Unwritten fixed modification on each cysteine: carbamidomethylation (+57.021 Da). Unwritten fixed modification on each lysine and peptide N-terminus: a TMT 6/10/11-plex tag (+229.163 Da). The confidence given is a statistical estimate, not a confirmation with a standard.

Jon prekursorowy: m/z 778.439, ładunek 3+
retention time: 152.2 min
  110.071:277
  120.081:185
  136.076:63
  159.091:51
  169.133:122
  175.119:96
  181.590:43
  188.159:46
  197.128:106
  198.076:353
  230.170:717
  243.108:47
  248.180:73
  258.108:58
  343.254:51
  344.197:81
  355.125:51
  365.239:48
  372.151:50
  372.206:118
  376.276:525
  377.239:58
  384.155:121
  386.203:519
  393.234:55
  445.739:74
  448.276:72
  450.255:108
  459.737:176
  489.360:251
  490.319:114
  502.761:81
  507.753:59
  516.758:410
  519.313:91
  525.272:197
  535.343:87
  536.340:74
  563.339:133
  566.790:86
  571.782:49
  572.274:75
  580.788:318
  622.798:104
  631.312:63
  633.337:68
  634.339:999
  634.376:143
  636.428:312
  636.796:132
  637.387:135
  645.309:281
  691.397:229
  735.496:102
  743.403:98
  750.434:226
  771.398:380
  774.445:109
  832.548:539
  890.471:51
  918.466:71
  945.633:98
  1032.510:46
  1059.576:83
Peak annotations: 376.276 y1 +K, 489.360 y2 +L, 636.428 y3 +F, 735.496 y4 +V, 832.548 y5 +P, 945.633 y6 +L, 377.239 b1 +F, 448.276 b2 +A, 519.313 b3 +A, 634.339 b4 +D, 771.398 b5 +H, 386.203 b5²⁺, 918.466 b6 +F, 459.737 b6²⁺, 1032.510 b7 +N, 516.758 b7²⁺, 580.788 b8²⁺ +Q, 645.309 b9²⁺ +E, 507.753 b7-H2O²⁺, 571.782 b8-H2O²⁺, 572.274 b8-NH3²⁺, 636.796 b9-NH3²⁺, 743.403 a5, 890.471 a6, 169.133 PV-CO internal, 197.128 PV internal, 243.108 NQ internal, 258.108 QE internal, 344.197 PVF internal, 372.151 NQE internal, 110.071 immonium H, 120.081 immonium F, 230.170 tag ion
Best candidate: FAADHFNQEVLPVFLK
Estimated probability: 99%
Chemical formula: C106[13C]8H171N23[15N]2O27 | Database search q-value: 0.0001 | Observed mass: 2332.295 Da

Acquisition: Taxon: Sus scrofa domesticus. Sample conditions: material: lung tissue; tmt mix: control and hydrogen sulfide inhalation lung samples; fraction: fraction 4. Digestion enzyme: trypsin. Fragment spectra were generated by HCD and measured on Orbitrap Fusion Lumos.